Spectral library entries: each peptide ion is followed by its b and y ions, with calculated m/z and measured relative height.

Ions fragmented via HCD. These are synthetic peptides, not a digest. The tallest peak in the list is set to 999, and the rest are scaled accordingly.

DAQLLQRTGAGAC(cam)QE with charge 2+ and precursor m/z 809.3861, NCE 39
148.060	110	y1+
187.071	529	b2+
276.119	160	y2+
315.130	999	b3+
413.233	30	b7++
428.214	370	b4+
436.150	170	y3+
541.298	80	b5+
556.296	10	b11++
793.315	20	y8+
825.458	140	b7+
926.505	40	b8+
949.416	200	y9+
983.527	70	b9+
1054.564	60	b10+
1077.474	260	y10+
1111.585	90	b11+
1182.623	100	b12+
1190.558	220	y11+
1303.642	80	y12+

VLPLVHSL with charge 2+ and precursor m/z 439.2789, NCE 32
110.071	370	H immonium
132.102	100	y1+
213.160	350	b2+
219.134	210	y2+
310.213	170	b3+
333.203	999	y6++
356.193	949	y3+
455.261	360	y4+
568.345	300	y5+
665.398	819	y6+
778.482	20	y7+

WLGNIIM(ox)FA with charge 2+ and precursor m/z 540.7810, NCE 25
237.123	999	y2+
300.171	160	b2+
384.159	480	y3+
497.243	140	y4+
584.319	280	b5+
697.403	340	b6+
844.439	500	b7+